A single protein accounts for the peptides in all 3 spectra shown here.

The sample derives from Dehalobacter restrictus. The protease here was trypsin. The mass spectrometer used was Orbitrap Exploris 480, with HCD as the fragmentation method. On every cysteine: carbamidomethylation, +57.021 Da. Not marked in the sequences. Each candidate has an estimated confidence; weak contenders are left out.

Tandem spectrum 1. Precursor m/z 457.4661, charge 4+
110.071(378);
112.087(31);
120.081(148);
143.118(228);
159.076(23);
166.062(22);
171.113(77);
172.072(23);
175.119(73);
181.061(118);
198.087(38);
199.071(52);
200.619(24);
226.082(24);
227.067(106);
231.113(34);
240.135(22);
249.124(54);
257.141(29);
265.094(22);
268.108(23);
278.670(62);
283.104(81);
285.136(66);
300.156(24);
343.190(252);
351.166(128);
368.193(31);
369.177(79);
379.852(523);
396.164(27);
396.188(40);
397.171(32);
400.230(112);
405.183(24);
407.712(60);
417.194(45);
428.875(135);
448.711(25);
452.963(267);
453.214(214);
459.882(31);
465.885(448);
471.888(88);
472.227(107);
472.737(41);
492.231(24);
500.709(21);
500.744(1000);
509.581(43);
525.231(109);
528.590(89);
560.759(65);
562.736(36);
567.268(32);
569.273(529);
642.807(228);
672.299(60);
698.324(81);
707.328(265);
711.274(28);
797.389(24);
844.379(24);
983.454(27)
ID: QDGIEFHGEEERPQR - secure, 99%
Peak labels:
175.119 → y1
400.230 → y3
200.619 → y3^2
278.670 → y4^2
343.190 → y5^2
407.712 → y6^2
500.744 → y8^2
569.273 → y9^2
379.852 → y9^3
642.807 → y10^2
428.875 → y10^3
707.328 → y11^2
471.888 → y11^3
509.581 → y12^3
528.590 → y13^3
797.389 → y6-NH3
983.454 → y8-NH3
492.231 → y8-NH3^2
560.759 → y9-NH3^2
698.324 → y11-H2O^2
226.082 → b2-H2O
227.067 → b2-NH3
283.104 → b3-H2O
396.188 → b4-H2O
397.171 → b4-NH3
525.231 → b5-H2O
672.299 → b6-H2O
405.183 → b7-H2O^2
562.736 → b10-H2O^2
452.963 → parent-H2O^4
453.214 → parent-NH3^4
143.118 → GI-CO internal
171.113 → GI internal
257.141 → FH-CO internal
285.136 → FH internal
300.156 → GIE internal
110.071 → immonium H
112.087 → immonium R-NH3
120.081 → immonium F
472.227 → y11^3 isotope

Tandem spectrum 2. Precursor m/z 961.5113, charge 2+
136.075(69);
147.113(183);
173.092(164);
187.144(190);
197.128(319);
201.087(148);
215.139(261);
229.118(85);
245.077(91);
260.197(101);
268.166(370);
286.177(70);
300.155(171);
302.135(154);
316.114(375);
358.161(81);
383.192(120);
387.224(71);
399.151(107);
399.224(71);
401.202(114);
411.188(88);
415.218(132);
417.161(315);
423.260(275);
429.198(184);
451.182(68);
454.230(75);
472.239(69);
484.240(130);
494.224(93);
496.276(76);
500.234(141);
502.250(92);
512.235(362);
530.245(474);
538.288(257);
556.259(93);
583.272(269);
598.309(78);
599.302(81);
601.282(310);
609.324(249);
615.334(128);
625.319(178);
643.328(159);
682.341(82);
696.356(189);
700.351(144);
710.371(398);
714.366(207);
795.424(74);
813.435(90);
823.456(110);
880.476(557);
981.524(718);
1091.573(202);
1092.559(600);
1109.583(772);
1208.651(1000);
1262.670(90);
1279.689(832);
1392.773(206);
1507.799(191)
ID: LTAEDLAVQTGLTADYIK - secure, 99%
Peak labels:
147.113 → y1
260.197 → y2
423.260 → y3
538.288 → y4
609.324 → y5
710.371 → y6
823.456 → y7
880.476 → y8
981.524 → y9
1109.583 → y10
1208.651 → y11
1279.689 → y12
1392.773 → y13
1507.799 → y14
215.139 → b2
286.177 → b3
415.218 → b4
530.245 → b5
643.328 → b6
714.366 → b7
813.435 → b8
1091.573 → y10-H2O
1092.559 → y10-NH3
1262.670 → y12-NH3
197.128 → b2-H2O
268.166 → b3-H2O
512.235 → b5-H2O
625.319 → b6-H2O
696.356 → b7-H2O
795.424 → b8-H2O
187.144 → a2
387.224 → a4
502.250 → a5
615.334 → a6
173.092 → TA internal
201.087 → AE internal
229.118 → DL internal
245.077 → ED internal
300.155 → DLA internal
302.135 → TAE internal
316.114 → AED internal
358.161 → EDL internal
399.224 → DLAV internal
401.202 → LTAD internal
417.161 → TAED internal
429.198 → AEDL internal
451.182 → TADY internal
136.075 → immonium Y

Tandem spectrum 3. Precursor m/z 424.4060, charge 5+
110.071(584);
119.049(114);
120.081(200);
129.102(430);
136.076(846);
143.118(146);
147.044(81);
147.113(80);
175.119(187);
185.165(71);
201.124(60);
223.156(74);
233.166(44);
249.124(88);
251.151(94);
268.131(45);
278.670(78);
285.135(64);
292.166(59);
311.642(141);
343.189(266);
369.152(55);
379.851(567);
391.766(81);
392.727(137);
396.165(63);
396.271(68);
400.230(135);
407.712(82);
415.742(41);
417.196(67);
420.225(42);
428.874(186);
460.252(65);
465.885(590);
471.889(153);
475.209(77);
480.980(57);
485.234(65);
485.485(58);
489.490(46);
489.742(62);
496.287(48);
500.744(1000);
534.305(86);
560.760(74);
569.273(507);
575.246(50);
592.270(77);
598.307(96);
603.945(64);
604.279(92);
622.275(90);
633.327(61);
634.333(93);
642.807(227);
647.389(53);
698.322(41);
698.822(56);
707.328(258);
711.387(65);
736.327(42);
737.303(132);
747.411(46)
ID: YKQDGIEFHGEEERPQR - secure, 99%
Peak labels:
175.119 → y1
400.230 → y3
278.670 → y4^2
343.189 → y5^2
407.712 → y6^2
500.744 → y8^2
569.273 → y9^2
379.851 → y9^3
642.807 → y10^2
428.874 → y10^3
707.328 → y11^2
471.889 → y11^3
292.166 → b2
420.225 → b3
268.131 → b4^2
592.270 → b5
560.760 → y9-NH3^2
698.322 → y11-H2O^2
698.822 → y11-NH3^2
575.246 → b5-NH3
285.135 → FH internal
110.071 → immonium H
120.081 → immonium F
136.076 → immonium Y

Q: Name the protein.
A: AsnC family transcriptional regulator (GQ588_09330, A0A857DJD6).

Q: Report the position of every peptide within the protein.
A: LTAEDLAVQTGLTADYIK (19-36), YKQDGIEFHGEEERPQR (144-160), QDGIEFHGEEERPQR (146-160).

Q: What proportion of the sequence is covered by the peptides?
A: Together they cover 35 out of 165 residues (21%).